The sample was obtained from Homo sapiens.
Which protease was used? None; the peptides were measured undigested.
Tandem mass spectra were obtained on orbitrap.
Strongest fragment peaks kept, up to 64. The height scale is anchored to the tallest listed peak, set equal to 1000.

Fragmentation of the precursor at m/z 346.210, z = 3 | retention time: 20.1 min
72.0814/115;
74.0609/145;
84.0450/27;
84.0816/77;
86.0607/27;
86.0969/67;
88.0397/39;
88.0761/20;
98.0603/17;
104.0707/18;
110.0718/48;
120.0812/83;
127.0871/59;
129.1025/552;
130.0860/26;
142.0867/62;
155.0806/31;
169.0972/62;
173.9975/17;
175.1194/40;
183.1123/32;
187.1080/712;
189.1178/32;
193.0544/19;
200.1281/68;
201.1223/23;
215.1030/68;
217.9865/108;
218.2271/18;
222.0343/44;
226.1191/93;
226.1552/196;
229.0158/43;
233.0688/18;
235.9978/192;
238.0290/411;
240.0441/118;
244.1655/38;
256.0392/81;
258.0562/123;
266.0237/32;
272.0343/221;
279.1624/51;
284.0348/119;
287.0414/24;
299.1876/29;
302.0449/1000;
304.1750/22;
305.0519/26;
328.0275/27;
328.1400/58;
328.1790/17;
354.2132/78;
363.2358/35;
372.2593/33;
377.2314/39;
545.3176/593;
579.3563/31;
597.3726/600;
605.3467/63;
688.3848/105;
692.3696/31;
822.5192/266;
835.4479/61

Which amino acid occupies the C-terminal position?
The residue is lysine (K).

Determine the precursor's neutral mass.
1035.608 Da, i.e. (m/z − 1.00728) × 3.

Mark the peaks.
187.1080: a2, 597.3726: y5, 129.1025: y1-H2O, 822.5192: y7, 226.1552: y2-H2O, 74.0609: y1^2, 72.0814: Imm-V, 354.2132: int(KPQ), 84.0816: Imm-K-NH3, 215.1030: b2, 88.0397: a1, 244.1655: y2, 363.2358: y6^2, 372.2593: y3, 299.1876: y5^2, 84.0450: Imm-Q-NH3, 130.0860: y1-NH3

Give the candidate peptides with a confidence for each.
DVPKPQKPK - high, 99%

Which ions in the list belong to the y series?
y1, y2, y3, y5, y6 and y7.